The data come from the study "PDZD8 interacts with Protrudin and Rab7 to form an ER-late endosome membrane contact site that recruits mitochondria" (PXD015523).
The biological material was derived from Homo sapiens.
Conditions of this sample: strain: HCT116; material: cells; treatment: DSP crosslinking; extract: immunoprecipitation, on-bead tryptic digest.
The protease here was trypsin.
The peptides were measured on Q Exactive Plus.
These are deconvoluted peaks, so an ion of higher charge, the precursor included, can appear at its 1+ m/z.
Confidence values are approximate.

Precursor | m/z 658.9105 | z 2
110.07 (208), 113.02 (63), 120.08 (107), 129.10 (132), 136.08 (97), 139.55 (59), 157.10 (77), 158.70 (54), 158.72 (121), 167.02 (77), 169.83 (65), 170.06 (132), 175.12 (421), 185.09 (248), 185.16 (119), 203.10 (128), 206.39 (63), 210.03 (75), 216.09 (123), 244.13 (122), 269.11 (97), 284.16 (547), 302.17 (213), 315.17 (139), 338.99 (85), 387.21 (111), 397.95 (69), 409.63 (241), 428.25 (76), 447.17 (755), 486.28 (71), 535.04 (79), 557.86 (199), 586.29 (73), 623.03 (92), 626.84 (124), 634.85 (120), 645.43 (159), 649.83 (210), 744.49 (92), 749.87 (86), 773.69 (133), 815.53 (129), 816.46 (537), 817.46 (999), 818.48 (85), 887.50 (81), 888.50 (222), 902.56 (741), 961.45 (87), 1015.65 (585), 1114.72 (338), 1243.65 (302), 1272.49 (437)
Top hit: TTVISAVGTIVKK
ID confidence: firm, 99%
Molecular formula: C59H109N15O18
Share of listed intensity explained: 34%
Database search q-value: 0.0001
Organism: Homo sapiens
Residues the ladder does not order: G8-K13
Peak assignments:
- y1-H2O, 129.10
- b2-H2O, 185.09
- b2, 203.10
- b3-H2O, 284.16
- b3, 302.17
- internal SAVG, 315.17
- y11(2+), 557.86
- y6, 645.43
- y7, 744.49
- y8, 815.53
- y9, 902.56
- y10, 1015.65
- y11, 1114.72